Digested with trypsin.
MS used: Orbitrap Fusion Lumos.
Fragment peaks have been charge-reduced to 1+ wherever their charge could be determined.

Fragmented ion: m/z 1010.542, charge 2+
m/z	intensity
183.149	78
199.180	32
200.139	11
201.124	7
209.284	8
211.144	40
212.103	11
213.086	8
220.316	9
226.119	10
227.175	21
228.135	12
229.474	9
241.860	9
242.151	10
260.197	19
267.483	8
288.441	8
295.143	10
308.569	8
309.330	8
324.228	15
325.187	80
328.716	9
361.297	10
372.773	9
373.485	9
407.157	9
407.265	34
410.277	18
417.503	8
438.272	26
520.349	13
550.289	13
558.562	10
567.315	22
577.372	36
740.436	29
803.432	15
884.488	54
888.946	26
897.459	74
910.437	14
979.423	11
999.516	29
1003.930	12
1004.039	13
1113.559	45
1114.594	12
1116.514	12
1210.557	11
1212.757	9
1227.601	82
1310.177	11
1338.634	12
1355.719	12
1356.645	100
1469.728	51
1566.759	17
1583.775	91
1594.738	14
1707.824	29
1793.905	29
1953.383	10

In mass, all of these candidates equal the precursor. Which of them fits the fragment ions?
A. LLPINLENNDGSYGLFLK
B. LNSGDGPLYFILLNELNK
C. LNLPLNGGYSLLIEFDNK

Best fit: A

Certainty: 99%
Fragment matches:
mz,ion
1356.65,y12
1583.78,y14
1227.60,y11
325.19,int. PIN
183.15,int. LP-CO
897.46,y16++
884.49,y8
1469.73,y13
1113.56,y10
211.14,int. LP
577.37,y5
407.27,y3
199.18,a2
1793.91,y16
740.44,y6
999.52,y9
888.95,y16-NH3++
438.27,int. LPIN
567.32,int. PINLE
227.18,b2
260.20,y2
1566.76,y14-NH3
324.23,b3
520.35,y4
1338.63,y12-H2O
228.14,int. IN
200.14,int. IN-CO